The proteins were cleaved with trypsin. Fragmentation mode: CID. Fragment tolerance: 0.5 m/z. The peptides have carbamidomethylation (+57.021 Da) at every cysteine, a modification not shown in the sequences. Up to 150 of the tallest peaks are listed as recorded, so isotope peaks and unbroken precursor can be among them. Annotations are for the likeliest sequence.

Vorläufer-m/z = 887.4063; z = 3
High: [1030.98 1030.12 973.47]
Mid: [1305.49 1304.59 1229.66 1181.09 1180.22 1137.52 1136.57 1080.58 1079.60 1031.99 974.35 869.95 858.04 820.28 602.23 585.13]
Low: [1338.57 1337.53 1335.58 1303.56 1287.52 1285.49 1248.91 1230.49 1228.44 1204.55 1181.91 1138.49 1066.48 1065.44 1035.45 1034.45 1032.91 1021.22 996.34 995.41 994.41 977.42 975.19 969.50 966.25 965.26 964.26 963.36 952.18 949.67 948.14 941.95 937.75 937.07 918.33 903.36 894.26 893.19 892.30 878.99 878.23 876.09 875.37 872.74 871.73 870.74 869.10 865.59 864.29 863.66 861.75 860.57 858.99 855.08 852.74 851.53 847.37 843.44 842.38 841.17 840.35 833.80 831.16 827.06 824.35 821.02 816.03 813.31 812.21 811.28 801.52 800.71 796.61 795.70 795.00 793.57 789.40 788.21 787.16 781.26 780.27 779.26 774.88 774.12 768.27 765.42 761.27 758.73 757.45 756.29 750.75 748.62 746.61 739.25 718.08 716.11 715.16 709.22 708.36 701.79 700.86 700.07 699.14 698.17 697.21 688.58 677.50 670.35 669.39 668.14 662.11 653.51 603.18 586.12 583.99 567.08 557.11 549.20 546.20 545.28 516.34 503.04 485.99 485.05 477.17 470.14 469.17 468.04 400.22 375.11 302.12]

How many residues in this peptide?
A total of 24 residues.

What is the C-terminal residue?
K = lysine.

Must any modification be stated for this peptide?
No.

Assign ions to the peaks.
1030.12 = y18++, 973.47 = y17++, 1180.22 = y21++, 1079.60 = y19++, 1136.57 = y20++, 820.28 = y22+++, 585.13 = b6-NH3+, 858.04 = y15++, 602.23 = b6+, 1229.66 = y22++, 852.74 = y23-H2O+++ or y23-NH3+++, 669.39 = b12++, 875.37 = b8+, 603.18 = b6+ M+1, 586.12 = b6-NH3+ M+1, 477.17 = y5+, 903.36 = y9+, 1338.57 = b12+ M+1, 1337.53 = b12+, 302.12 = b3+

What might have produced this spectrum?
- SDVSNVICADEFEYKDPVDGSVSK (99%)

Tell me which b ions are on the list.
b3, b6, b8 and b12.

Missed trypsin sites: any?
1, namely after K15.

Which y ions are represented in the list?
y5, y9, y15, y17, y18, y19, y20, y21 and y22.